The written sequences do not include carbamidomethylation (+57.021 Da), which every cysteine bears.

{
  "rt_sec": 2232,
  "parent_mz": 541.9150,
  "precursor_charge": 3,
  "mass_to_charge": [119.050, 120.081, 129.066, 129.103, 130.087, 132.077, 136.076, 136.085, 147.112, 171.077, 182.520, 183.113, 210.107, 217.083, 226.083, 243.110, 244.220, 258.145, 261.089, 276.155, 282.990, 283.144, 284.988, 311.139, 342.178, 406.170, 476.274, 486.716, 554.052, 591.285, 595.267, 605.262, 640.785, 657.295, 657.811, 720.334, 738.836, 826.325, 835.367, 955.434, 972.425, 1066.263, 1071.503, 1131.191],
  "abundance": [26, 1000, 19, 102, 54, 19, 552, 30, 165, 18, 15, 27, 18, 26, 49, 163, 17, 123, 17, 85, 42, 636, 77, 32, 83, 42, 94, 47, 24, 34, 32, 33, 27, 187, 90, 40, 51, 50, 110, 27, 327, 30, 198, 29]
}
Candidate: FYNQVHDEDSLEK
Confidence: 0.99
Formula: C71H102N18O26; Precursor error: +1.2 ppm; Intensity explained: 84%; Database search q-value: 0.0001; Neutral mass: 1622.723 Da; Order not shown by the fragments: N3-Q4, E8-D9, S10-L11
Peak identities:
120.081: F immonium
129.103: y1-H2O
130.087: y1-NH3
136.076: Y immonium
147.112: y1
243.110: NQ internal
258.145: y2-H2O
276.155: y2
283.144: a2
311.139: b2
342.178: NQV internal
406.170: YNQ internal
476.274: y4
486.716: y8^2
657.295: y11^2
720.334: y6
738.836: y12^2
835.367: y7
972.425: y8
1071.503: y9

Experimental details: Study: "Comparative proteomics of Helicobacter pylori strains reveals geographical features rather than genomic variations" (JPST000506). Enzyme: trypsin.